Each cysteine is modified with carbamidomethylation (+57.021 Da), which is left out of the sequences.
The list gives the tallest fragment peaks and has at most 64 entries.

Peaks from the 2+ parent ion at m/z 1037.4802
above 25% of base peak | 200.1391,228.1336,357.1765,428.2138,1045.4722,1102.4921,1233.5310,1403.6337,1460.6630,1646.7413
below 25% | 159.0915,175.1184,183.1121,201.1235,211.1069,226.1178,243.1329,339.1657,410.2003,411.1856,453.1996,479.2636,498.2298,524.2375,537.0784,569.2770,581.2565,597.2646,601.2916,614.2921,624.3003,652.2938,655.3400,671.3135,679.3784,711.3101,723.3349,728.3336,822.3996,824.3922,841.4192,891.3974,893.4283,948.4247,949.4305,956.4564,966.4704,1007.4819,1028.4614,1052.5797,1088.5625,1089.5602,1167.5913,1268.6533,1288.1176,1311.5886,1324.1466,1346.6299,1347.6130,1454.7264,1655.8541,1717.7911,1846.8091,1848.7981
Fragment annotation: 1102.4921 [y9]; 1460.6630 [b14]; 1233.5310 [y10]; 1045.4722 [y8]; 228.1336 [b2]; 1646.7413 [y14]; 357.1765 [b3]; 1403.6337 [y12]; 200.1391 [a2]; 428.2138 [b4]; 1717.7911 [y15]; 159.0915 [imm. W]; 728.3336 [b7]; 614.2921 [b5]; 175.1184 [y1]; 671.3135 [b6]; 1346.6299 [b13]; 824.3922 [b8-NH3]; 1846.8091 [y16]; 841.4192 [b8]; 1028.4614 [prec-H2O 2+]; 211.1069 [b2-NH3]; 891.3974 [y6]; 339.1657 [b3-H2O]; 243.1329 [int LE]; 411.1856 [b4-NH3]; 711.3101 [b7-NH3]; 948.4247 [y7]; 410.2003 [b4-H2O]; 597.2646 [b5-NH3]
Proposed peptide: NLEAWGGLMGPGYNYFER (confident, 99%)
Mods: none
Formula: C95H132N24O27S
Monoisotopic mass: 2072.9414 Da
Precursor error: +2.1 ppm
Matched intensity: 73%
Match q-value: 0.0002
Observed mass: 2072.946 Da
Residues the ladder does not order: N1-L2, Y15-E17

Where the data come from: Sample organism: Nicotiana benthamiana. Agroinfiltrated leaves; biotin-labelled proteins enriched on streptavidin beads, or GFP-fusions immunoprecipitated with anti-GFP nanobody beads; on-bead or S-trap trypsin digestion; C18 nanoLC, Q Exactive Plus positive mode, top-10 DDA. The digesting enzyme was trypsin. Ions fragmented via HCD.